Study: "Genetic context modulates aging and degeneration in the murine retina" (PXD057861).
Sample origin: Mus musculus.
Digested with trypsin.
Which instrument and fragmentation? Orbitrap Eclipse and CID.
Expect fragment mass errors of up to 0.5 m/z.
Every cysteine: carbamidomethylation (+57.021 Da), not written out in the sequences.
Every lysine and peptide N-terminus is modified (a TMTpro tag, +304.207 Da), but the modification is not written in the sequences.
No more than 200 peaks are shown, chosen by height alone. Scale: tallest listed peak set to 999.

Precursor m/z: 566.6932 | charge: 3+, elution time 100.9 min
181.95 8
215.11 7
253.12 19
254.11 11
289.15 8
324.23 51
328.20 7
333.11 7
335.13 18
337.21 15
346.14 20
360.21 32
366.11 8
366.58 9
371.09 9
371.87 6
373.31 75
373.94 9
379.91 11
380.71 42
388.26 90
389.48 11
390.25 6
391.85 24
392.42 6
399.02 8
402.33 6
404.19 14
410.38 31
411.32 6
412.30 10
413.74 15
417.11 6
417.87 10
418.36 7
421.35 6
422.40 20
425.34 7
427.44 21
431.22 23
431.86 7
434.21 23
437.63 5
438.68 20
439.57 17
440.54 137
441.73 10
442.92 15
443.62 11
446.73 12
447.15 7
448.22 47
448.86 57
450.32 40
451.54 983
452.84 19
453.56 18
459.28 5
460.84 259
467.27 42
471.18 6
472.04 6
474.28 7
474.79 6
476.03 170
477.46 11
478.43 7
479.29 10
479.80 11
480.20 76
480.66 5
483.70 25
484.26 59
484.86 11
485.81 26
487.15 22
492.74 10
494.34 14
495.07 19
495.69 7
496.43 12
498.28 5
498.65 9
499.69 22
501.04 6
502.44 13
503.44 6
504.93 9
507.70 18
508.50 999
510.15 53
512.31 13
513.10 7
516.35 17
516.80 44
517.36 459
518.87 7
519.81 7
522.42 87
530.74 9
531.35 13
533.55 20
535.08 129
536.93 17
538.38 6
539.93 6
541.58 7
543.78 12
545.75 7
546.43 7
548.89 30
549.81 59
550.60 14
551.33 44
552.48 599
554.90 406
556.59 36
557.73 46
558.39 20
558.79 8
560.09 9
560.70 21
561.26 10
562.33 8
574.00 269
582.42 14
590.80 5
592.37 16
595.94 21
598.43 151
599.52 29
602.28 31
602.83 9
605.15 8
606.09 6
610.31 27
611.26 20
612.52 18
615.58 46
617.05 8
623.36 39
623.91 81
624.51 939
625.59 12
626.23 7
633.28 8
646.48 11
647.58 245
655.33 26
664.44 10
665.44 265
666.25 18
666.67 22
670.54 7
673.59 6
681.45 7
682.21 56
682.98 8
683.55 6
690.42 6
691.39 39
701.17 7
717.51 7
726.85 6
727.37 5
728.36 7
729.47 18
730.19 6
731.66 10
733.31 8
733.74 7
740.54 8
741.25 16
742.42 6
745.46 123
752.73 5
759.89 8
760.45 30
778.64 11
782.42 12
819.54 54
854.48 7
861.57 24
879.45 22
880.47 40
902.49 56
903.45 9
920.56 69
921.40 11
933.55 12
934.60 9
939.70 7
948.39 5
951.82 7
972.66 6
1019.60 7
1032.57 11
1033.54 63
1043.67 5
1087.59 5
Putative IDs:
1. LSSVQTLLTK 99%
Mods: only the fixed ones
Elemental formula: C64[13C]14H138N14[15N]4O22
Theoretical neutral mass: 1697.0584 Da
Error: -0.4 ppm
Matched intensity: 57%
Cleavages seen: 6 of 9
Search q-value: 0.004
Protein: Spectrin alpha chain, non-erythrocytic 1 (Sptan1, P16546)
Residues: 2008-2017
Organism: Mus musculus
Neutral mass: 1697.058 Da
Residues whose order the peaks leave open: L1-V4
Explained peaks: 410.38 = b(5)^2, 440.54 = y(5)^2, 451.54 = y(1), 460.84 = b(6)^2, 508.50 = b(7)-H2O^2, 517.36 = b(7)^2, 552.48 = y(2), 574.00 = b(8)^2, 624.51 = b(9)^2, 647.58 = y(3)-H2O, 665.44 = y(3), 666.25 = y(3) isotope, 691.39 = b(4), 819.54 = b(5), 879.45 = y(5), 920.56 = b(6), 921.40 = b(6) isotope, 1033.54 = b(7)